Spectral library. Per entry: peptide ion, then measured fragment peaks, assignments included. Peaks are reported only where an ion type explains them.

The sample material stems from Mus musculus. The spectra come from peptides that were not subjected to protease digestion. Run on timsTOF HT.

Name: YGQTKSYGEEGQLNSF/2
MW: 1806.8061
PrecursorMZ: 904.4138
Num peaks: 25
202.081 17 internal-NS
253.123 15 y(2)
350.137 20 y(3)-NH3
367.162 33 y(3)
480.249 18 y(4)
560.282 20 b(5)-H2O
572.249 15 b(10)++
578.295 18 b(5)
600.761 13 b(11)++
656.280 15 b(12)-NH3++
664.792 26 b(12)++
665.326 35 b(6)
721.829 18 y(13)-NH3++
778.360 14 b(14)++
794.373 19 y(7)
812.867 16 b(15)-H2O++
813.370 18 b(15)-NH3++
821.869 46 b(15)++
828.388 12 b(7)
895.409 34 p-H2O++
895.901 100 p-NH3++
1014.462 19 b(9)
1143.491 11 b(10)
1230.527 12 y(11)
1328.566 12 b(12)
Probability correct: 0.99

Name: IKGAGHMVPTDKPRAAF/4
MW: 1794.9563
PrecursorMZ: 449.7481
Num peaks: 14
242.185 6 b(2)
323.143 14 internal-GAGH
326.127 12 internal-GHM
412.559 6 b(12)+++
442.231 8 internal-PTDK
476.245 14 y(13)+++
501.771 23 y(9)++
544.296 13 b(16)+++
561.318 100 y(5)
685.353 5 y(12)++
689.409 33 y(6)
804.438 9 y(7)
905.480 7 y(8)
1002.541 23 y(9)
Probability correct: 0.99

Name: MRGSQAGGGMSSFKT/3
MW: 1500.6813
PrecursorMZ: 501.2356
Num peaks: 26
276.170 36 internal-FK
288.154 8 b(2)
345.171 11 b(3)
350.667 9 y(6)++
377.220 17 y(3)-H2O
395.232 21 y(3)
432.203 23 b(4)
482.261 25 y(4)
532.265 29 a(5)
551.279 16 y(5)-H2O
560.263 100 b(5)
569.299 57 y(5)
603.301 46 a(6)
614.274 11 b(6)-NH3
631.299 58 b(6)
660.324 10 a(7)
688.315 12 b(7)
700.333 12 y(6)
745.344 12 b(8)
757.352 22 y(7)
774.372 13 a(9)
802.366 70 b(9)
814.380 30 y(8)
853.385 9 y(9)-H2O
871.400 38 y(9)
942.436 11 y(10)
Probability correct: 0.99